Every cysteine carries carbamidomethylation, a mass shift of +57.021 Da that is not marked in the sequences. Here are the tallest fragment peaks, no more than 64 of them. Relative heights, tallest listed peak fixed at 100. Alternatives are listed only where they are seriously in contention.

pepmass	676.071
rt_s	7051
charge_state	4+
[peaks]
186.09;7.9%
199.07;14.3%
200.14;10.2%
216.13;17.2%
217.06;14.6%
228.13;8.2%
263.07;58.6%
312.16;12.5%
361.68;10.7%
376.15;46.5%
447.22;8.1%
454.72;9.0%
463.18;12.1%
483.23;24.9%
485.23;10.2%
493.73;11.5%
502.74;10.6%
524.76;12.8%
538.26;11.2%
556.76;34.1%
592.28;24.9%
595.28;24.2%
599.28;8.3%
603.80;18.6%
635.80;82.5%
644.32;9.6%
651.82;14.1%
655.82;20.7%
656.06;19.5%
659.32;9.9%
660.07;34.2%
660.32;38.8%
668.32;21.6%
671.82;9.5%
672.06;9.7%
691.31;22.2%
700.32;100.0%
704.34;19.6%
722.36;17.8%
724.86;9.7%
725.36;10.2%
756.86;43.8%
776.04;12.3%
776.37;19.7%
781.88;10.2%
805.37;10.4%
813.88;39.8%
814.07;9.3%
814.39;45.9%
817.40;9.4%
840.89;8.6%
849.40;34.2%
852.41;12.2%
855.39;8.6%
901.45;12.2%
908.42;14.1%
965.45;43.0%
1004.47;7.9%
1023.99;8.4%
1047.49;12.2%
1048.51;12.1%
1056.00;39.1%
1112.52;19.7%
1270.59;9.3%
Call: M(ox)DLSKPSTQANLESAFGGESM(ox)ANRK (0.99)
Mods: oxidation on M1 and oxidation on M21 | Theoretical neutral mass: 2700.2483 Da | Explained intensity: 89% | Precursor neutral mass: 2700.255 Da | Order not fixed by the main ion series: M1-D2, P6-Q9, G18-E19, S20-K25
Peak identities:
* 722.36 = y6
* 361.68 = y6++
* 908.42 = y8
* 454.72 = y8++
* 965.45 = y9
* 483.23 = y9++
* 1112.52 = y10
* 556.76 = y10++
* 592.28 = y11++
* 1270.59 = y12
* 635.80 = y12++
* 700.32 = y13++
* 756.86 = y14++
* 813.88 = y15++
* 849.40 = y16++
* 1056.00 = y20++
* 704.34 = y20+++
* 776.04 = y22+++
* 263.07 = b2
* 376.15 = b3
* 463.18 = b4
* 1004.47 = b9
* 502.74 = b9++
* 538.26 = b10++
* 595.28 = b11++
* 651.82 = b12++
* 901.45 = y9-CH4SO
* 524.76 = y10-CH4SO++
* 603.80 = y12-CH4SO++
* 668.32 = y13-CH4SO++
* 691.31 = y13-H2O++
* 724.86 = y14-CH4SO++
* 781.88 = y15-CH4SO++
* 805.37 = y15-NH3++
* 817.40 = y16-CH4SO++
* 840.89 = y16-NH3++
* 1023.99 = y20-CH4SO++
* 1047.49 = y20-NH3++
* 199.07 = b2-CH4SO
* 312.16 = b3-CH4SO
* 493.73 = b9-H2O++
* 660.07 = parent-CH4SO++++
* 186.09 = int(AN)
* 200.14 = int(NL-CO)
* 216.13 = int(SK)
* 228.13 = int(NL)
* 485.23 = int(PSTQA)
* 599.28 = int(PSTQAN)
* 660.32 = parent-CH4SO++++ isotope
* 725.36 = y14-CH4SO++ isotope
* 776.37 = y22+++ isotope
* 814.39 = y15++ isotope

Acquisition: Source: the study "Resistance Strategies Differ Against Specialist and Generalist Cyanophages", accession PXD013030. Sample details: organism: Synechococcus; treatment: cyanophage infection. The enzyme used for digestion was trypsin. Precursors were fragmented using HCD; instrument: Q Exactive.